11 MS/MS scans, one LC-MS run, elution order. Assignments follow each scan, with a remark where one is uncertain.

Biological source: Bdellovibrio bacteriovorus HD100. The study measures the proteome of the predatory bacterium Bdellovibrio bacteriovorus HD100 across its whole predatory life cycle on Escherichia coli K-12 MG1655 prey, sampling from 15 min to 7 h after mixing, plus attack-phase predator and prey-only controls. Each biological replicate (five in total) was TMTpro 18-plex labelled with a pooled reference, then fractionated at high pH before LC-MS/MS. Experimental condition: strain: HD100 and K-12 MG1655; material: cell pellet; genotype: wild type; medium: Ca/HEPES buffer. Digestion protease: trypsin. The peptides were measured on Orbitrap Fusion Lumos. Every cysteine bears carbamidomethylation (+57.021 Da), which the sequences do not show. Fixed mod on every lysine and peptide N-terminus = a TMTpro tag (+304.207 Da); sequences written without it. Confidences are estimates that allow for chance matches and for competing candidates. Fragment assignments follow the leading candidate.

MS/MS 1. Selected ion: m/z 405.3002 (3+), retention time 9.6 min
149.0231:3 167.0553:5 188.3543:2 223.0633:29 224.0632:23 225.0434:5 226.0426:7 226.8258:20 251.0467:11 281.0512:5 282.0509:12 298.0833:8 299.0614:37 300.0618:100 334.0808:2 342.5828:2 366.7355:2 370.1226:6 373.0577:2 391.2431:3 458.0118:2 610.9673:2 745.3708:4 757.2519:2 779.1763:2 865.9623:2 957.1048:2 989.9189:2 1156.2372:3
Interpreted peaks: no ion series assigned
Peptide: unassigned

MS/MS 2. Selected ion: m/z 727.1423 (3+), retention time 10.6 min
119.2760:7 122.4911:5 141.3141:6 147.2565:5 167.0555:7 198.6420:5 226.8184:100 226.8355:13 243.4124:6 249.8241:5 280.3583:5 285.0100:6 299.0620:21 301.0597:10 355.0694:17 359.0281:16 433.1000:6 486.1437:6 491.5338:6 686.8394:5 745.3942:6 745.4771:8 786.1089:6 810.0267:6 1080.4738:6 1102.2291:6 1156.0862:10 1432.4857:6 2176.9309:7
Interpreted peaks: no ion series assigned
Peptide: no reliable match

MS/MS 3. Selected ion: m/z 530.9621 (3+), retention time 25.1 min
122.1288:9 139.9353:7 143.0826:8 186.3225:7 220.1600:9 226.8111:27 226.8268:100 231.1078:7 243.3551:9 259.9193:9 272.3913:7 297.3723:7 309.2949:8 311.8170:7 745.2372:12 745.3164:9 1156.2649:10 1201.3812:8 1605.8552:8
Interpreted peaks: no ion series assigned
Peptide: no reliable match

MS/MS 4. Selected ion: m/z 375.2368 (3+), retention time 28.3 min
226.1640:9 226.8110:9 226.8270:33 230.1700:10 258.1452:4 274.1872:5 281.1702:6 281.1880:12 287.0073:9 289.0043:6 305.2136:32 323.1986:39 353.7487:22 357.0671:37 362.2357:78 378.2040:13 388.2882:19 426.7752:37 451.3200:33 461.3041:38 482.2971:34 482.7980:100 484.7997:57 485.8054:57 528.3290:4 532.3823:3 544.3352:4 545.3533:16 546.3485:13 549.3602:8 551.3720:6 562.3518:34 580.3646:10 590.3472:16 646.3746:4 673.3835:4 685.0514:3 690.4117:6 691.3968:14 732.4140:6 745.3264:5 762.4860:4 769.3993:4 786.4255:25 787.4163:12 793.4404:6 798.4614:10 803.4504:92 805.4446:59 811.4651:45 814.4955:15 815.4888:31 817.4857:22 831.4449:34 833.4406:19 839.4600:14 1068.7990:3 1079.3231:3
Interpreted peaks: no ion series assigned
Peptide: unknown

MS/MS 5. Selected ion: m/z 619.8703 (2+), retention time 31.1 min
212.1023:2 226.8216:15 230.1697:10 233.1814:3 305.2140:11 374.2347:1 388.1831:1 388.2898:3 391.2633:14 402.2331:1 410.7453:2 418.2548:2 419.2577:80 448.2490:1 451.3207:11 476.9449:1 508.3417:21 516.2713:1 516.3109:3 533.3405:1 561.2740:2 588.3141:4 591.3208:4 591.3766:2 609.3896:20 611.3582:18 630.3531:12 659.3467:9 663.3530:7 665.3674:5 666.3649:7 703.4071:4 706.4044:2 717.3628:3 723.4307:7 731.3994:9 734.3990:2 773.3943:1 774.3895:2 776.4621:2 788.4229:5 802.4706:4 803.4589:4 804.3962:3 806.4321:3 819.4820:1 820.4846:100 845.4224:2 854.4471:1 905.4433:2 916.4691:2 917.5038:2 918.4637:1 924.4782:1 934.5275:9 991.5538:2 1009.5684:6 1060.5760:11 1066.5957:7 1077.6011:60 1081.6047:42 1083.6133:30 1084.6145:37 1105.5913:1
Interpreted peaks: no ion series assigned
Peptide: not identified

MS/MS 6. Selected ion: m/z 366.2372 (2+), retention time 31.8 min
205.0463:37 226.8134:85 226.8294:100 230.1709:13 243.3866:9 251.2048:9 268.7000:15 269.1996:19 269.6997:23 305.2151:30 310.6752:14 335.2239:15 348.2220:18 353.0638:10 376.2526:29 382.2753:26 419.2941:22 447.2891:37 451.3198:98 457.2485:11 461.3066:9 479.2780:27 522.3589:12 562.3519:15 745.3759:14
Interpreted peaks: no ion series assigned
Peptide: no confident match

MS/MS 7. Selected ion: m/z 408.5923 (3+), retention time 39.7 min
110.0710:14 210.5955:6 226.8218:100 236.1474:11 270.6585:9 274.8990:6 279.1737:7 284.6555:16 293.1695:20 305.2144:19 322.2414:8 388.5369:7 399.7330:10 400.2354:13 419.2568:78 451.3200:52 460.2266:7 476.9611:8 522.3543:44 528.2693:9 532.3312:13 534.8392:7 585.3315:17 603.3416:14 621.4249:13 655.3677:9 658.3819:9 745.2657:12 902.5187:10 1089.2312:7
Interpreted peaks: no ion series assigned
Peptide: no reliable match

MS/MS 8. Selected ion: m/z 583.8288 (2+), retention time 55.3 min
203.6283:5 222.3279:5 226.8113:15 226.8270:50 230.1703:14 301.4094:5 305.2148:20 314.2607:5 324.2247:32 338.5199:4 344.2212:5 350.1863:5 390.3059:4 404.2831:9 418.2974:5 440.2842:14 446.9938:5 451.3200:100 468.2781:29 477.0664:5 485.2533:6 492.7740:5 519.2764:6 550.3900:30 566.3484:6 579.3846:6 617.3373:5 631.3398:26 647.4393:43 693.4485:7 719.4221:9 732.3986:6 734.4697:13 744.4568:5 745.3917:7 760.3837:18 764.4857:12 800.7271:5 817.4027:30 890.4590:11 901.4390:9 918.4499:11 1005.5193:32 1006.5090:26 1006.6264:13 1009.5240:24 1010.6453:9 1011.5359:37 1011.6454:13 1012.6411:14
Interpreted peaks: no ion series assigned
Peptide: no confident match

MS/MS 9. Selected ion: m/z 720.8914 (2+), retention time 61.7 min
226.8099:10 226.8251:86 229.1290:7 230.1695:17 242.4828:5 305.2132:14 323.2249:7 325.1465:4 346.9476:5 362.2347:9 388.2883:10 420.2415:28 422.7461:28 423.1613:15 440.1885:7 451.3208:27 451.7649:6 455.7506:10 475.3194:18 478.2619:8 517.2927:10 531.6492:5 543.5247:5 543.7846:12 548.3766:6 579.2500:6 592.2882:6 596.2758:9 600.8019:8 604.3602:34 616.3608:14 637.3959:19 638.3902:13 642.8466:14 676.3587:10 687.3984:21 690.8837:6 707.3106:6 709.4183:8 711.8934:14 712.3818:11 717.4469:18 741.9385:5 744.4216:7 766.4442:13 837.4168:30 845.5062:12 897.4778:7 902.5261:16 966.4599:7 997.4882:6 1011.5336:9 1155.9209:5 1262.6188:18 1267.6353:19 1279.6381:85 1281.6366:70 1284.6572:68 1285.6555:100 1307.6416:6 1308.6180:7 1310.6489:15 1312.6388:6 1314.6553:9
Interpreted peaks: no ion series assigned
Peptide: no confident match

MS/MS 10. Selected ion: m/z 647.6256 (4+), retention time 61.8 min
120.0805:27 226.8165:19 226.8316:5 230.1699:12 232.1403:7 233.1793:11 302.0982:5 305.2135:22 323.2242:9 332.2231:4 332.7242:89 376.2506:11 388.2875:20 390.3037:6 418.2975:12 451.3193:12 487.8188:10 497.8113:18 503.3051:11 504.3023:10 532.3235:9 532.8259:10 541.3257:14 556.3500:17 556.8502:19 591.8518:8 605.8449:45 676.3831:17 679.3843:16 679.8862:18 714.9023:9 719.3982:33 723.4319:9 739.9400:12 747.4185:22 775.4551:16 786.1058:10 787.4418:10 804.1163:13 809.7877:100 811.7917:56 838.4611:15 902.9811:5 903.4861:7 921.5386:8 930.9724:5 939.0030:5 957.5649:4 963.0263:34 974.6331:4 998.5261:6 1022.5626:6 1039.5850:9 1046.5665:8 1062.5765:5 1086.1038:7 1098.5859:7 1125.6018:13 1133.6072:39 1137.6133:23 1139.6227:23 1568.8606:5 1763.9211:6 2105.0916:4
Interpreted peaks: no ion series assigned
Peptide: unassigned

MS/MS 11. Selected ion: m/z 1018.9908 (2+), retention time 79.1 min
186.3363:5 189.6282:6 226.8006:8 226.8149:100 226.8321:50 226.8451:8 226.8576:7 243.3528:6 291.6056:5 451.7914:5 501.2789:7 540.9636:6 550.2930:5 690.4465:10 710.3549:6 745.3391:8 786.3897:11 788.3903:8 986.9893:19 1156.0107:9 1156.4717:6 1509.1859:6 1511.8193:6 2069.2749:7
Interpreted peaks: no ion series assigned
Peptide: unidentified